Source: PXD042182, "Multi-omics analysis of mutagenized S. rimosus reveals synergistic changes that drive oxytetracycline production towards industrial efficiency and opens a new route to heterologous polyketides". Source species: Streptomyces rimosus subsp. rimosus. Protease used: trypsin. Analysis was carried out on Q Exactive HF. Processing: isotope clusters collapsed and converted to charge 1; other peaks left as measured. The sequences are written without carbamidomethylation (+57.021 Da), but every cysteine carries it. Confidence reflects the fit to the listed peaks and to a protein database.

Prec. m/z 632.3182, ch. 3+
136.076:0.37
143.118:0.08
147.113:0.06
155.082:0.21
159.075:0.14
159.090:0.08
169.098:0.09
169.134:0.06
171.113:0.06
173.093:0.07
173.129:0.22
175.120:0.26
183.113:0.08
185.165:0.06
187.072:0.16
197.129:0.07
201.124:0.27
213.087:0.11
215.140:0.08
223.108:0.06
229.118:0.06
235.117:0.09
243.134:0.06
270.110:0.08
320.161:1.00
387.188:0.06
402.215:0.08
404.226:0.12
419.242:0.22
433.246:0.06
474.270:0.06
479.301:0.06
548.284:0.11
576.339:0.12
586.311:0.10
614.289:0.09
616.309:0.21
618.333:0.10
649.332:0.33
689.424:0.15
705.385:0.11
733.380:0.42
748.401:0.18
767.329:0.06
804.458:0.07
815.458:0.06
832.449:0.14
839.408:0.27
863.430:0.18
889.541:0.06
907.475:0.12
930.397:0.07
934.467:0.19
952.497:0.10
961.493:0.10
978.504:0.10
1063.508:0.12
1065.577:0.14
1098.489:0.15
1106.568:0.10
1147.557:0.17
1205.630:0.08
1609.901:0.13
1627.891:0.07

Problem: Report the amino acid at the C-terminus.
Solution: Arginine [R].

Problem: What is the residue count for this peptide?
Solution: Residue count: 17.

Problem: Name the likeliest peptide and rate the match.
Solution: GRPGFAFVEADVTEPFR
Posterior probability: 99%

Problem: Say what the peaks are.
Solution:
* 733.38 = b7
* 649.33 = y5
* 175.12 = y1
* 419.24 = y3
* 934.47 = y8
* 863.43 = y7
* 748.40 = y6
* 1147.56 = b11
* 832.45 = b8
* 1063.51 = y9
* 548.28 = y4
* 705.39 = a7
* 961.49 = b9
* 586.31 = b6
* 402.22 = y3-NH3
* 804.46 = a8
* 387.19 = internal ADVT

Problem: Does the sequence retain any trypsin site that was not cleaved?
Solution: It has none.

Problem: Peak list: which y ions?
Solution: y1, y3, y4, y5, y6, y7, y8 and y9.

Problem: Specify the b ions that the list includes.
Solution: b6, b7, b8, b9 and b11.